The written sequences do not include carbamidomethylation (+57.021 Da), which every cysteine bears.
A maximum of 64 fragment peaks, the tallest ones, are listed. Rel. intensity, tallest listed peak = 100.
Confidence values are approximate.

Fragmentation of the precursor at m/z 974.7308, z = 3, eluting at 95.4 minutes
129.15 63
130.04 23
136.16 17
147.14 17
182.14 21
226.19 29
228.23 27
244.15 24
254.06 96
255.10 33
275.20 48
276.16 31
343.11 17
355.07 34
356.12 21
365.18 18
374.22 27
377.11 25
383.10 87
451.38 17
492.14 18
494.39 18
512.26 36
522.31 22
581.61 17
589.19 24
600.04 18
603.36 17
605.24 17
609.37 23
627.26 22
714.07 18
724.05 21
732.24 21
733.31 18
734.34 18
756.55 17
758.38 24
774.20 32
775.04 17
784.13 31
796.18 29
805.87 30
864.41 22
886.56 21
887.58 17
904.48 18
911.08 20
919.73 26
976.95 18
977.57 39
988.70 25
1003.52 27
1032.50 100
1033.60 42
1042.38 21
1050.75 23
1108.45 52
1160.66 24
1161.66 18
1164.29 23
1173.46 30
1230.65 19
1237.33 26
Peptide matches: {"S(ph)S(ph)DEEDFNDIYGDDKPTTTEEVKK": 0.99}
Elemental formula: C116H178N28O56P2 | Theoretical neutral mass: 2921.1417 Da | Mass error: +9.9 ppm | Source protein: Nuclear polyadenylated RNA-binding protein 4 (HRP1, Q99383) | Protein's organism: Saccharomyces cerevisiae | Order not fixed by the main ion series: S1-D3, N8-I10, Y11-D14, P16-E21
Identified fragments:
147.14 y1
275.20 y2
374.22 y3
1032.50 y9
1160.66 y10
805.87 y14^2+
976.95 y17^2+
1050.75 y18^2+
1108.45 y19^2+
1237.33 y21^2+
129.15 y1-18
911.08 y16-18^2+
136.16 immonium Y
1033.60 y9 13C
1161.66 y10 13C

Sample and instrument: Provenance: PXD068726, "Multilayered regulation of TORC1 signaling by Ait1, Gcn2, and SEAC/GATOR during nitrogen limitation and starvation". The sample is from Saccharomyces cerevisiae. Protease: trypsin. Tandem mass spectra were obtained on Orbitrap Fusion Lumos. The fragment scans are low resolution (about ±0.5 m/z).